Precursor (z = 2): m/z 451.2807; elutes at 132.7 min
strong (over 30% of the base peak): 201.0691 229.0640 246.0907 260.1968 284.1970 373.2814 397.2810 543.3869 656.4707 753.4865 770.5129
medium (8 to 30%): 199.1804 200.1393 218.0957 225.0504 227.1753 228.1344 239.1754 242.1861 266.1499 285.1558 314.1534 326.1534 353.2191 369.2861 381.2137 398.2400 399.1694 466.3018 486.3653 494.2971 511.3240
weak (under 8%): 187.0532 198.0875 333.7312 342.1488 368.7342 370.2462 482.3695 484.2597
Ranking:
  MNIGILLK 99%
Mods: none | Mass error: +0.2 ppm | Explained intensity: 77% | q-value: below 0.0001 | Taxon: Chlorobaculum tepidum | Measured neutral mass: 900.547 Da | Residues the ladder does not order: L7-K8
Peak identities: 199.1804: IL-CO internal, 200.1393: NI-CO internal, 218.0957: a_2, 227.1753: IL internal, 228.1344: NI internal, 229.0640: b_2-NH3, 242.1861: y_2-H2O, 246.0907: b_2, 260.1968: y_2, 284.1970: IGI internal, 285.1558: NIG internal, 342.1488: b_3-NH3, 373.2814: y_3, 397.2810: IGIL internal, 398.2400: NIGI internal, 399.1694: b_4-NH3, 486.3653: y_4, 543.3869: y_5, 656.4707: y_6, 753.4865: y_7-NH3, 770.5129: y_7

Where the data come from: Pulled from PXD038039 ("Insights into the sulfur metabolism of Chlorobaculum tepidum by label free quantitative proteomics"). Organism: Chlorobaculum tepidum TLS. Sample conditions: material: whole cell lysate; time: 20 hours post incubation. Digest: trypsin. How were the ions fragmented? By HCD.